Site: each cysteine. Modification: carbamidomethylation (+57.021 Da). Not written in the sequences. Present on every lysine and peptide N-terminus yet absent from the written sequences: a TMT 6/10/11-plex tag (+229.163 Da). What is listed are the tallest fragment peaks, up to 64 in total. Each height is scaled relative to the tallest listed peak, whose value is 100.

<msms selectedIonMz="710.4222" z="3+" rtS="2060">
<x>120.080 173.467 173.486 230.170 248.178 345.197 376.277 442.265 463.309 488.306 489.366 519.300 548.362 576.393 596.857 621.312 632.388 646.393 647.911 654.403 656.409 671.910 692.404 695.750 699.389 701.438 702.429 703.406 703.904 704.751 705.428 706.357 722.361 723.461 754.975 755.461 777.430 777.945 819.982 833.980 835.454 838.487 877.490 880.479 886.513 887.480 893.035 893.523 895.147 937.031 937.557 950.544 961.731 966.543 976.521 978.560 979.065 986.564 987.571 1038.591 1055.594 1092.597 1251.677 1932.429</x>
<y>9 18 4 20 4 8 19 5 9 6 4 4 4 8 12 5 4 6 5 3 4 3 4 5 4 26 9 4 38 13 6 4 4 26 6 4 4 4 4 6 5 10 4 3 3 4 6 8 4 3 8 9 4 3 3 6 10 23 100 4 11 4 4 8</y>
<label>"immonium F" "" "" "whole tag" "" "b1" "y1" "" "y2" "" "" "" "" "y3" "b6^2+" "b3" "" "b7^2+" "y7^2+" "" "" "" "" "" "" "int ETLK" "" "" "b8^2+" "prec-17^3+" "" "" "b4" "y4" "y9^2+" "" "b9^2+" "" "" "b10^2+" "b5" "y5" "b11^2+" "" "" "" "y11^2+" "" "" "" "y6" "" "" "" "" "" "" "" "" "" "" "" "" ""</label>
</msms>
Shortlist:
#1 DFETLKVDFLSK (confidence 0.99)
Modified residues: only the fixed ones; Monoisotopic mass: 2128.2388 Da; Precursor mass error: +2.8 ppm; Explained intensity: 44%; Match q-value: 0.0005; Protein match: Glutathione S-transferase class-mu 26 kDa isozyme (P08515); Position in protein: 114-125; Protein's organism: Schistosoma japonicum; Order not fixed by the main ion series: F2-E3

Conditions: Sampled organism(s): Chlamydomonas reinhardtii. Digestion protease: trypsin. Fragmentation by HCD; spectra measured on Orbitrap Fusion.